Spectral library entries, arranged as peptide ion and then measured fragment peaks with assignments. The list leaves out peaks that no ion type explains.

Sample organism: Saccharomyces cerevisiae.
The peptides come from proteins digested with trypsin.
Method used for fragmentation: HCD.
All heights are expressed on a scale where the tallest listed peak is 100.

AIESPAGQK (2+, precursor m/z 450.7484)
mass:84.04 abundance:5 ion:E-H2O immonium
mass:84.08 abundance:17 ion:K-NH3 immonium
mass:86.10 abundance:59 ion:L/I immonium
mass:101.07 abundance:3 ion:Q immonium
mass:102.06 abundance:4 ion:E immonium
mass:129.10 abundance:22 ion:y1-H2O
mass:130.09 abundance:8 ion:y1-NH3
mass:147.11 abundance:14 ion:y1
mass:157.13 abundance:100 ion:a2
mass:169.10 abundance:3 ion:internal-PA
mass:185.13 abundance:25 ion:b2
mass:215.14 abundance:3 ion:internal-IE-CO
mass:226.12 abundance:2 ion:internal-PAG
mass:243.14 abundance:3 ion:internal-IE
mass:250.65 abundance:6 ion:y5 2+
mass:257.16 abundance:3 ion:y2-H2O
mass:258.15 abundance:3 ion:y2-NH3
mass:275.17 abundance:8 ion:y2
mass:332.20 abundance:14 ion:y3
mass:354.18 abundance:7 ion:internal-PAGQ
mass:386.21 abundance:3 ion:y4-NH3
mass:403.23 abundance:7 ion:y4
mass:483.26 abundance:2 ion:y5-NH3
mass:500.29 abundance:34 ion:y5
mass:569.31 abundance:2 ion:y6-H2O
mass:587.32 abundance:21 ion:y6
mass:698.35 abundance:12 ion:y7-H2O
mass:716.36 abundance:39 ion:y7
Reliability: almost certain, 99%